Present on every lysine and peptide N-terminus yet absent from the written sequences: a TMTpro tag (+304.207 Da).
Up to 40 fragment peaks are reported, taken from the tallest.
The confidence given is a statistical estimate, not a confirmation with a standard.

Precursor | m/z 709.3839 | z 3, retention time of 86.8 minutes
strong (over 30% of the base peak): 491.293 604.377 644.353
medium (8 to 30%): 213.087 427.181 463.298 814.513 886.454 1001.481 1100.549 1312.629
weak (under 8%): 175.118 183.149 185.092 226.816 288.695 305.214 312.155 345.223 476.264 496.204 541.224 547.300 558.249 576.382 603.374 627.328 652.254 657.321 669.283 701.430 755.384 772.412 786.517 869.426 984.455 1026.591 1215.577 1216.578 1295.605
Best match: WIPIPDVDNQPAMGLR (confident)
Chemical formula: C90[13C]7H153N23[15N]2O26S | Precursor error: -0.8 ppm | Matched intensity: 94% | Backbone bonds with an ion: 14 of 15 | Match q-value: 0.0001 | Observed mass: 2125.130 Da | Residues whose order the peaks leave open: G14-L15
Assignments: 175.118 is y1+; 185.092 is internal-PD-CO; 213.087 is internal-PD; 305.214 is cleaved tag; 312.155 is internal-PDV; 345.223 is y3+; 427.181 is internal-PDVD; 463.298 is a1+; 476.264 is y4+; 491.293 is b1+; 541.224 is internal-PDVDN; 547.300 is y5+; 576.382 is a2+; 604.377 is b2+; 627.328 is y6-NH3+; 644.353 is y6+; 669.283 is internal-PDVDNQ; 701.430 is b3+; 755.384 is y7-NH3+; 772.412 is y7+; 786.517 is a4+; 814.513 is b4+; 869.426 is y8-NH3+; 886.454 is y8+; 984.455 is y9-NH3+; 1001.481 is y9+; 1026.591 is b6+; 1100.549 is y10+; 1215.577 is y11+; 1216.578 is y11+ isotope; 1295.605 is y12-NH3+; 1312.629 is y12+

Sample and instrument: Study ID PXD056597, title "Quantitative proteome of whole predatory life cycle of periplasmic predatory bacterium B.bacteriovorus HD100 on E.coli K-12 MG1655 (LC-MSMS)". The sample comes from Bdellovibrio bacteriovorus HD100. Digest: trypsin. Measured on Orbitrap Fusion Lumos.